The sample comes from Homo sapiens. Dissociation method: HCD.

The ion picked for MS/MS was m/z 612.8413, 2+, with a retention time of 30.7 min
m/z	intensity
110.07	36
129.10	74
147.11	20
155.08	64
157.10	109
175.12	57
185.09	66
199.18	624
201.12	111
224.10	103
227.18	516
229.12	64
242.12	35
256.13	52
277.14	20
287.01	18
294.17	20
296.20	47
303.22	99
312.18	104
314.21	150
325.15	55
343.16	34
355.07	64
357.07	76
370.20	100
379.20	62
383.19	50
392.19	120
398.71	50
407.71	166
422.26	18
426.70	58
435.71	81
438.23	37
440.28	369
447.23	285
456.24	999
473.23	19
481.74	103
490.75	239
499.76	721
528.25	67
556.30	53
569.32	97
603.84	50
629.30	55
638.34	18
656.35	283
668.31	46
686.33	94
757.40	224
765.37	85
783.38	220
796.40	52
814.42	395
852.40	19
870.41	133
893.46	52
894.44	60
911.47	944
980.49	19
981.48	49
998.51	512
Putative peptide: LLSPGTSEHRK, probability 0.99
Mods: none
Chemical formula: C52H89N17O17
Precursor mass error: +4.7 ppm
Intensity explained: 79%
Bond coverage: 8 of 10
Protein match: Leucine-rich repeat-containing protein 36 (LRRC36, Q1X8D7)
Organism: Homo sapiens
Peaks accounted for: 110.07 Imm-H, 129.10 y1-H2O, 147.11 y1, 155.08 int PG, 157.10 int SP-CO, 185.09 int SP, 199.18 a2, 201.12 int LS, 224.10 int SPG-H2O, 227.18 b2, 242.12 int SPG, 256.13 int PGT, 294.17 int HR, 296.20 b3-H2O, 303.22 y2, 314.21 b3, 343.16 int SPGT, 370.20 y6-H2O++, 379.20 y6++, 398.71 y7-H2O++, 407.71 y7++, 422.26 y3-H2O, 440.28 y3, 447.23 y8-H2O++, 456.24 y8++, 490.75 y9-H2O++, 499.76 y9++, 556.30 y10++, 603.84 prec-H2O++, 757.40 y6, 796.40 y7-H2O, 814.42 y7, 893.46 y8-H2O, 894.44 y8-NH3, 911.47 y8, 980.49 y9-H2O, 981.48 y9-NH3, 998.51 y9